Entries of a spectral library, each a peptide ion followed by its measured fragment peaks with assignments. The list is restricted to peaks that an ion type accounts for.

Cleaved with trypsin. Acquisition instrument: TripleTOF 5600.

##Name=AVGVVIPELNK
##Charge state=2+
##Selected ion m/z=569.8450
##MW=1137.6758
| mz | Abundance | Annotation |
| ---: | ---: | ---: |
| 171.113 | 293 | b2 |
| 228.134 | 251 | b3 |
| 327.202 | 295 | b4 |
| 374.235 | 183 | y3 |
| 583.311 | 101 | y5-NH3 |
| 600.338 | 1000 | y5 |
| 713.427 | 295 | y6 |
| 812.480 | 522 | y7 |
| 968.581 | 422 | y9 |
How sure: 0.99

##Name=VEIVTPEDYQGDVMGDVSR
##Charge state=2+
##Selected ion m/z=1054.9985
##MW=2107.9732
| mz | Abundance | Annotation |
| ---: | ---: | ---: |
| 201.121 | 116 | a2 |
| 229.116 | 408 | b2 |
| 314.208 | 157 | a3 |
| 324.195 | 95 | b3-H2O |
| 342.203 | 230 | b3 |
| 361.214 | 211 | y3 |
| 441.270 | 100 | b4 |
| 664.306 | 155 | y6 |
| 763.379 | 152 | y7 |
| 883.442 | 114 | b8 |
| 935.409 | 309 | y9 |
| 1063.474 | 162 | y10 |
| 1226.541 | 344 | y11 |
| 1470.631 | 162 | y13 |
| 1567.679 | 1000 | y14 |
How sure: 0.99